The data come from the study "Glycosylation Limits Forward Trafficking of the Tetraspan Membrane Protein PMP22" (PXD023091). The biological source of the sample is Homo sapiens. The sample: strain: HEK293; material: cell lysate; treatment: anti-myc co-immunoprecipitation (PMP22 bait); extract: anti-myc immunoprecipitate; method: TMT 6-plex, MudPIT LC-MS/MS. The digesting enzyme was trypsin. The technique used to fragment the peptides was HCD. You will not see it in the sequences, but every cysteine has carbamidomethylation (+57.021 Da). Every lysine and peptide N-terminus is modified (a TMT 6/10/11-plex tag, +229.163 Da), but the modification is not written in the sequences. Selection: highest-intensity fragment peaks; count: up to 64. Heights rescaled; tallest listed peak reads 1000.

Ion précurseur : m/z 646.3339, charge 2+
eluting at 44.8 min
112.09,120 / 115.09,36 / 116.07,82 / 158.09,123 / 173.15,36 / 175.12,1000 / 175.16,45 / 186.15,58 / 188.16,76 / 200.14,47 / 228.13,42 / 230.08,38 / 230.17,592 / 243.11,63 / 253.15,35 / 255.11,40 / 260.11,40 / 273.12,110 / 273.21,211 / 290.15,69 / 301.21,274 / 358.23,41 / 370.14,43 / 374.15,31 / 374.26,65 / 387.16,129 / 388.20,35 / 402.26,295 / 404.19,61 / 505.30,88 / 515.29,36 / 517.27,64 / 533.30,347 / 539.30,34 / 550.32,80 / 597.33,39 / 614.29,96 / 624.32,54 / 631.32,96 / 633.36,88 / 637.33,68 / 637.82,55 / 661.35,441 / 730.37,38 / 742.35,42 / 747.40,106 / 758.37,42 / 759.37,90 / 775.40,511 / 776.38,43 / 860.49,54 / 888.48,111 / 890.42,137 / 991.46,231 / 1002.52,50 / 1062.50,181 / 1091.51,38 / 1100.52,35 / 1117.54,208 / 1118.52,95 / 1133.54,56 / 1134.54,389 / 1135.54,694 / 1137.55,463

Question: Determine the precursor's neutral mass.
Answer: 1290.653 Da, the result of (m/z minus 1.00728) times 2.

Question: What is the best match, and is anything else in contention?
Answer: ATMQNLNDR, probability 99%

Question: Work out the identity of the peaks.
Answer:
mz,ion
112.09,immonium R-NH3
158.09,y1-NH3
175.12,y1
200.14,internal NL-CO
228.13,internal NL
230.08,internal ND
230.17,cleaved tag
243.11,internal QN
260.11,internal MQ
273.12,y2-NH3
273.21,a1
290.15,y2
301.21,b1
374.15,internal MQN
374.26,a2
387.16,y3-NH3
402.26,b2
404.19,y3
505.30,a3
515.29,b3-H2O
517.27,y4
533.30,b3
614.29,y5-NH3
631.32,y5
633.36,a4
637.33,precursor-H2O²⁺
637.82,precursor-NH3²⁺
661.35,b4
742.35,y6-NH3
747.40,a5
758.37,b5-NH3
759.37,y6
775.40,b5
860.49,a6
888.48,b6
890.42,y7
991.46,y8
1002.52,b7
1100.52,b8-NH3

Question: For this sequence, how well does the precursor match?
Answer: The calculated m/z is 646.3349, so the error is -1.6 ppm.

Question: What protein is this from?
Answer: Keratin, type I cytoskeletal 23 (KRT23, Q9C075), residues 74 to 82; the same sequence is also encoded elsewhere (other genes: 1).

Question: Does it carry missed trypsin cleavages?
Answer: None were missed.

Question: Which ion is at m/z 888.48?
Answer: The ion b6 gives the peak at m/z 888.48; it corresponds to the first 6 residues (ATMQNL), charge 1+.